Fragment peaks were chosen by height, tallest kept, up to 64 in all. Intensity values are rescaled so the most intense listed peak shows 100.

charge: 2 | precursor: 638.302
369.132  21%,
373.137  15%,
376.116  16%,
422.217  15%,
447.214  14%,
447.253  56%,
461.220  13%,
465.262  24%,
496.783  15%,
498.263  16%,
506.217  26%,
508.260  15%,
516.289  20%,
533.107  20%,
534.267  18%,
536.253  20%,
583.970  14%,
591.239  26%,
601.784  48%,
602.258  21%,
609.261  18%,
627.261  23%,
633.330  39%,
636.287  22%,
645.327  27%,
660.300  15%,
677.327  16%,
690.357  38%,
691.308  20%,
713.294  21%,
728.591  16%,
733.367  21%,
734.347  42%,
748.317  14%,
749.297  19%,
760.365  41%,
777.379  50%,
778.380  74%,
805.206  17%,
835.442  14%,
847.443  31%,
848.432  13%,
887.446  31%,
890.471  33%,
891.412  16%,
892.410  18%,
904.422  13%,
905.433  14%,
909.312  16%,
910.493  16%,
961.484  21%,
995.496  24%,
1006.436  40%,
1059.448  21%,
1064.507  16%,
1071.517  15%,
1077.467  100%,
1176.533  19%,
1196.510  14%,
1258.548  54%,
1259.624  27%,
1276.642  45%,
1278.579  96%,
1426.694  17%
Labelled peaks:
mz,ion
516.29,y_4
645.33,y_5
760.37,y_6
891.41,y_7
1006.44,y_8
1077.47,y_9
1176.53,y_10
1059.45,y_9-H2O
Likeliest peptide: VVADMDEMLPR
Reliability: 0.99
Theoretical neutral mass: 1274.5999 Da | Intensity explained: 17% | Backbone bonds with an ion: 7 of 10 | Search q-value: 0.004 | Source protein: Carboxypeptidase Q (Cpq, Q9WVJ3) | Organism: Mus musculus | Specificity: one end was not made by the enzyme

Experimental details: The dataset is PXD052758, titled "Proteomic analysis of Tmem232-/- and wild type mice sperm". Taxon: Mus musculus. The digesting enzyme was trypsin. Spectra were acquired on timsTOF Pro. Fragments with a clear isotope pattern were recalculated as singly charged ions.